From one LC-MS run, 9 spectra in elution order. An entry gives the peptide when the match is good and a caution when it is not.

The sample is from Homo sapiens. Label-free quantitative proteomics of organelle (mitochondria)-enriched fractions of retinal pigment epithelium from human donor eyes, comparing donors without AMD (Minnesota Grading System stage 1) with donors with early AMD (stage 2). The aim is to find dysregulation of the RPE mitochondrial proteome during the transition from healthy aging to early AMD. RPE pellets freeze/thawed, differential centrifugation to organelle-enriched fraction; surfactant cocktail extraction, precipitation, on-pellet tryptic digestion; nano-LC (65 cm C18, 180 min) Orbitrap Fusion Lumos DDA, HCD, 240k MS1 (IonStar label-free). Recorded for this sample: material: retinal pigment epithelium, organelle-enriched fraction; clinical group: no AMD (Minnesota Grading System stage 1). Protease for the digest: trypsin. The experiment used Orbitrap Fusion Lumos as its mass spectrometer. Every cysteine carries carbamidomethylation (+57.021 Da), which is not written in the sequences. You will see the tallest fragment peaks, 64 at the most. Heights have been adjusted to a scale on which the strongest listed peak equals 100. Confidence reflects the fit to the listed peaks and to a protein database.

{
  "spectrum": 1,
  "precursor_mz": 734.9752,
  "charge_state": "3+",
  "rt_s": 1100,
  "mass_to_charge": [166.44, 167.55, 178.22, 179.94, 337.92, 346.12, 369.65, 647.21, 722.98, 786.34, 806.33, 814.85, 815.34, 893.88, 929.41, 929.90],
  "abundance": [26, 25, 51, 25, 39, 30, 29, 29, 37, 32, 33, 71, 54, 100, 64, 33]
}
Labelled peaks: b3 (346.12), y14^2+ (786.34), b9 (806.33), y15^2+ (814.85), y17^2+ (893.88), y18^2+ (929.41)
Peptide call: ESEAGTGSSEHEDGEREGSPR - 0.90

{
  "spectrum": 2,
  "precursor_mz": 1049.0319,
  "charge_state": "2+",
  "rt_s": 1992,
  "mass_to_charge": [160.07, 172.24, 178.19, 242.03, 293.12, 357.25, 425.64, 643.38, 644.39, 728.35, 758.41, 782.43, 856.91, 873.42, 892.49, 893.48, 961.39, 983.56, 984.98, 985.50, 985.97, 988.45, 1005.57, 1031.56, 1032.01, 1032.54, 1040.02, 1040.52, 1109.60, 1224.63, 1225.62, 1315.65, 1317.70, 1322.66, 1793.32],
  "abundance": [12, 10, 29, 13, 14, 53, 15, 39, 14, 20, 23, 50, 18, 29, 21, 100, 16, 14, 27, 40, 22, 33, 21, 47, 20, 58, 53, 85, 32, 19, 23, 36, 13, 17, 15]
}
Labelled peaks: y3 (357.25), y7 (643.38), y8 (758.41), b6 (782.43), y9 (873.42), y10 (988.45), precursor-H2O^2+ (1040.02), precursor-NH3^2+ (1040.52), b9 (1109.60), b10 (1224.63), y13 (1315.65)
Peptide call: RRKPEDVLDDDDAGSAPLK - 0.90

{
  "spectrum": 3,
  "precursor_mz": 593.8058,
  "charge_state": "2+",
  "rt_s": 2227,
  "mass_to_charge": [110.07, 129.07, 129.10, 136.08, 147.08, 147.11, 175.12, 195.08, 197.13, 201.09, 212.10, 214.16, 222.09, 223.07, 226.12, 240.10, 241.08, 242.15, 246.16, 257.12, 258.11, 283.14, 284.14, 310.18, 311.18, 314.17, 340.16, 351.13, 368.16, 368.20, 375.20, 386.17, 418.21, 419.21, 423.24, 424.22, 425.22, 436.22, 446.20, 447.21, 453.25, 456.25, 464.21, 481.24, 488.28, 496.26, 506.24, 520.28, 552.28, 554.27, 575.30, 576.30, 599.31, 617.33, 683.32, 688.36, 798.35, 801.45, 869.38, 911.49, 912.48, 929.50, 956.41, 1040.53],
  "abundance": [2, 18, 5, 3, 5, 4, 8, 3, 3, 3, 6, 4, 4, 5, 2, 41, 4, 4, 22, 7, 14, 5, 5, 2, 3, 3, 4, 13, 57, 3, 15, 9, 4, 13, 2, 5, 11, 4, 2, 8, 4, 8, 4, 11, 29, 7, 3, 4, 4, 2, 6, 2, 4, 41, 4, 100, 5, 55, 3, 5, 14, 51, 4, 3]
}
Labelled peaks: y1 (175.12), internal AE (201.09), internal QL-CO (214.16), b2-H2O (240.10), b2-NH3 (241.08), internal QL (242.15), y2 (246.16), internal QQ (257.12), b2 (258.11), internal LAE (314.17), b3-H2O (368.16), y3 (375.20), b3 (386.17), y8-H2O^2+ (456.25), b4-H2O (481.24), y4 (488.28), y9-H2O^2+ (520.28), b5-H2O (552.28), y5-H2O (599.31), y5 (617.33), y6 (688.36), y7 (801.45), y8-H2O (911.49), y8-NH3 (912.48), y8 (929.50), y9-NH3 (1040.53)
Peptide call: EQQLAEIEAR - 0.99

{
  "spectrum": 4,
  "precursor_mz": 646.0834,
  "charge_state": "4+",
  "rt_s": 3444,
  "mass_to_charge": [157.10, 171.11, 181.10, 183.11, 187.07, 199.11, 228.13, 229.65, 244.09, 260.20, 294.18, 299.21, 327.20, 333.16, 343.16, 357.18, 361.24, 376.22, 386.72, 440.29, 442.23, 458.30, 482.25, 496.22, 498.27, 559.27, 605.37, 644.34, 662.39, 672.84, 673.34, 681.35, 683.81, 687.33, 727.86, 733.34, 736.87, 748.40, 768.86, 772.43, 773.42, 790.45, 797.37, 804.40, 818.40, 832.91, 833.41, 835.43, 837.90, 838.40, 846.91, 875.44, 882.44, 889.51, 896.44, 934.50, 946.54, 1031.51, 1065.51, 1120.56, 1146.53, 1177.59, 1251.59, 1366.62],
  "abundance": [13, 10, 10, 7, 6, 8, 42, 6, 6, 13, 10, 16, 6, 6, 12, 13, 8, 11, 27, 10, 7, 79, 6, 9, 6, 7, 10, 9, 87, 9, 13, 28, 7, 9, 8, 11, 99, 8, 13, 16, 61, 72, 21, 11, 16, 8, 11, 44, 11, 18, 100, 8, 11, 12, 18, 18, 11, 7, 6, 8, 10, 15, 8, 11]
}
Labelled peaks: b2 (157.10), internal AV (171.11), internal PT-H2O (181.10), internal DA (187.07), internal PT (199.11), b3 (228.13), y4^2+ (229.65), y2 (260.20), y5-H2O^2+ (294.18), a4 (299.21), b4 (327.20), internal QGF (333.16), internal GAVD (343.16), internal AVDA (357.18), y3 (361.24), y7-H2O^2+ (386.72), y4-H2O (440.29), b5 (442.23), y4 (458.30), b11^2+ (559.27), y5 (605.37), y6 (662.39), b14^2+ (672.84), b14^2+ iso1 (673.34), b15-H2O^2+ (727.86), b15^2+ (736.87), y7-H2O (772.43), y7-NH3 (773.42), y7 (790.45), b16^2+ (818.40), b17-H2O^2+ (837.90), b17-NH3^2+ (838.40), b17^2+ (846.91), b9-H2O (875.44), y8 (889.51), b18^2+ (896.44), y9 (946.54), y22^2+ (1177.59)
Peptide call: VGAVDADKHHSLGGQYGVQGFPTIK - 0.99

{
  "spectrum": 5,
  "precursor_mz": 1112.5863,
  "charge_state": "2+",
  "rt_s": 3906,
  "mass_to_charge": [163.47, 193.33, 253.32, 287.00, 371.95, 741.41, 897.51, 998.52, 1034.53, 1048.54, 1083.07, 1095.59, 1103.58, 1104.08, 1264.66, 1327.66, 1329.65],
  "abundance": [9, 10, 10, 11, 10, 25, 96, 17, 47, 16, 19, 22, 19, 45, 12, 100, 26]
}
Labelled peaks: y8 (897.51), b9 (998.52), precursor-H2O^2+ (1103.58), precursor-NH3^2+ (1104.08), b12 (1327.66)
Peptide call: VLMATNRPDTLDPALMRPGR - 0.60

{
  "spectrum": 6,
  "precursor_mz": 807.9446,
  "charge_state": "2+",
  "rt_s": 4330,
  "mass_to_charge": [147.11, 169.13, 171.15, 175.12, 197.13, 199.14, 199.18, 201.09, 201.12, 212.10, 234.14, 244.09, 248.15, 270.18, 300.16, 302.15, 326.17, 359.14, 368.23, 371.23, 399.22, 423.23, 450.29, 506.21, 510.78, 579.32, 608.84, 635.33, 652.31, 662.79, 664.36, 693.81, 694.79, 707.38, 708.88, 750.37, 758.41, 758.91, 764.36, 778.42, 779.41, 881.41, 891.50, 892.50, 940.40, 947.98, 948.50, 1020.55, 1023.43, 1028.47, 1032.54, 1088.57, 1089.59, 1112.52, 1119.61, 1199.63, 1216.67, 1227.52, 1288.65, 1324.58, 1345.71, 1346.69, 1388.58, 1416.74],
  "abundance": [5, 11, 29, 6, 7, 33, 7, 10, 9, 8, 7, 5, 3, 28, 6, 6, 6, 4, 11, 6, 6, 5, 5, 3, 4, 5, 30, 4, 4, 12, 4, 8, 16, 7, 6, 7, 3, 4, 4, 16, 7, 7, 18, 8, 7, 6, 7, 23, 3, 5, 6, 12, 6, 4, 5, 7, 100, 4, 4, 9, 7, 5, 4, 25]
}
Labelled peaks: y1 (147.11), internal PV-CO (169.13), a2 (171.15), internal PV (197.13), b2 (199.14), internal AE (201.09), b3 (270.18), internal VAE (300.16), internal EPV (326.17), a4 (371.23), b4 (399.22), y3 (450.29), y8^2+ (510.78), y4 (579.32), y10^2+ (608.84), y11-H2O^2+ (664.36), y5 (707.38), y12^2+ (708.88), y13^2+ (758.41), y13^2+ iso1 (758.91), y6 (778.42), y7 (891.50), y8 (1020.55), y9 (1119.61), y10-NH3 (1199.63), y10 (1216.67), y11 (1345.71), y12 (1416.74)
Peptide call: VVAEPVELAQEFRK - 0.99

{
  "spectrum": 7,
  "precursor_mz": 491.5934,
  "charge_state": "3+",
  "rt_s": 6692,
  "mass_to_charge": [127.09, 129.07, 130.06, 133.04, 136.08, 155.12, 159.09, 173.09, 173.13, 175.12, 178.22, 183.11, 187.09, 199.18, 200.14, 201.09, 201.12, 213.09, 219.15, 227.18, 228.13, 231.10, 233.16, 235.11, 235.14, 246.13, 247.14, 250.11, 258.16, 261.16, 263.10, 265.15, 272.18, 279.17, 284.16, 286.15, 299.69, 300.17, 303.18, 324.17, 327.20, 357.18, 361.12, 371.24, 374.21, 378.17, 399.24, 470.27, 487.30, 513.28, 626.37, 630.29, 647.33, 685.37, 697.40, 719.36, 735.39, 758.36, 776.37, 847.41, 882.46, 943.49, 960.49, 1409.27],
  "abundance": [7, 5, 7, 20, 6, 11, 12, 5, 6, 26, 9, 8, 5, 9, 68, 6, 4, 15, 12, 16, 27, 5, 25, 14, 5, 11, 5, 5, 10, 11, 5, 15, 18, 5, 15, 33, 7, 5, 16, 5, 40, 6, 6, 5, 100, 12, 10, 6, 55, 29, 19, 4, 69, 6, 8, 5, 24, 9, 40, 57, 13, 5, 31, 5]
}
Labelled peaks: imm. C(cam) (133.04), imm. W (159.09), internal AE-CO (173.09), y1 (175.12), a2 (200.14), internal AE (201.09), b2 (228.13), internal WI-CO (272.18), y2-NH3 (286.15), internal WI (300.17), y2 (303.18), y5^2+ (324.17), b3 (327.20), y3-NH3 (357.18), internal AEC (361.12), y3 (374.21), internal IVW (399.24), y4-NH3 (470.27), y4 (487.30), b4 (513.28), b5 (626.37), y5 (647.33), b6 (697.40), y6-H2O (758.36), y6 (776.37), y7 (847.41), y8 (960.49)
Peptide call: NIVWIAECIAQR - 0.99

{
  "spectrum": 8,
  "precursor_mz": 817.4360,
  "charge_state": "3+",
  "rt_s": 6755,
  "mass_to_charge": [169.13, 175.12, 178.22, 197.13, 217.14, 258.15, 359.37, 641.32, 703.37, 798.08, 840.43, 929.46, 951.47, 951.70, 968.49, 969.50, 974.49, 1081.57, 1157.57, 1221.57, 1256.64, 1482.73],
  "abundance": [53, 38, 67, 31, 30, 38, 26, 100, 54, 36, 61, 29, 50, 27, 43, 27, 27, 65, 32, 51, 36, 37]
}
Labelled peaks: y1 (175.12), y7 (703.37), y8 (840.43), b8 (929.46), y9 (968.49), y10 (1081.57), b10 (1157.57), b11 (1256.64)
Peptide call: ERVESLSQVEVILQHSAADIAR - 0.90

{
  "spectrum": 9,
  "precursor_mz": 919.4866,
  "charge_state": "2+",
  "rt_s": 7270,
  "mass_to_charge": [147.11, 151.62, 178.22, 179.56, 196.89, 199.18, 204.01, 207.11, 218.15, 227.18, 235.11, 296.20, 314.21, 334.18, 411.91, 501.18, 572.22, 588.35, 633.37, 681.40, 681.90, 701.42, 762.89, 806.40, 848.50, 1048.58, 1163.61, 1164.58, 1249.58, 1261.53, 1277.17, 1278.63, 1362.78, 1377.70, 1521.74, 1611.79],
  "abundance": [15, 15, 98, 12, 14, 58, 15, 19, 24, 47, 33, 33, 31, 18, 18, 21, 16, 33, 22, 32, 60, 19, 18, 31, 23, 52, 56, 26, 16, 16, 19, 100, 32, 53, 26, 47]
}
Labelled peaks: y1 (147.11), a2 (199.18), internal SF-CO (207.11), y2 (218.15), b2 (227.18), internal SF (235.11), b3-H2O (296.20), b3 (314.21), y5 (588.35), y13^2+ (762.89), y14^2+ (806.40), y7 (848.50), y9 (1048.58), y10 (1163.61), y11 (1278.63), y12 (1377.70), b13 (1521.74), y14 (1611.79)
Peptide call: LLSFVDDEAFIRDVAK - 0.99